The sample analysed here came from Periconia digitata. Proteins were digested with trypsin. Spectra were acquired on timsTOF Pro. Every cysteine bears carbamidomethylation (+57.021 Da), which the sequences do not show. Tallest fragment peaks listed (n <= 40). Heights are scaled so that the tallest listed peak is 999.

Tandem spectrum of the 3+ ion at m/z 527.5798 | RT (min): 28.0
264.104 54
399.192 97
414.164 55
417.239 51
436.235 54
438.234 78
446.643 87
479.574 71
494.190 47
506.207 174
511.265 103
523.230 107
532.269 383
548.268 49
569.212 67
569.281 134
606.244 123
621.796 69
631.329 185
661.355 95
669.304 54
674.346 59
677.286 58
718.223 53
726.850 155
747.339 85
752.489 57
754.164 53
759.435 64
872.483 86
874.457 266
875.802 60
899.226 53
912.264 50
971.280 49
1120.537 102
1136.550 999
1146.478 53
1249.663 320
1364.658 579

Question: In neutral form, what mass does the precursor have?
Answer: In daltons, 1579.718, from (m/z − 1.00728) × 3.

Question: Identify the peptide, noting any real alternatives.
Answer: ESDLDFDKVDEIR (confident, 99%)

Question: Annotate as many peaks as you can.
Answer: 417.239 is y(3); 532.269 is y(4); 759.435 is y(6); 874.457 is y(7); 511.265 is y(8)++; 1136.550 is y(9); 1364.658 is y(11); 1146.478 is b(10)-H2O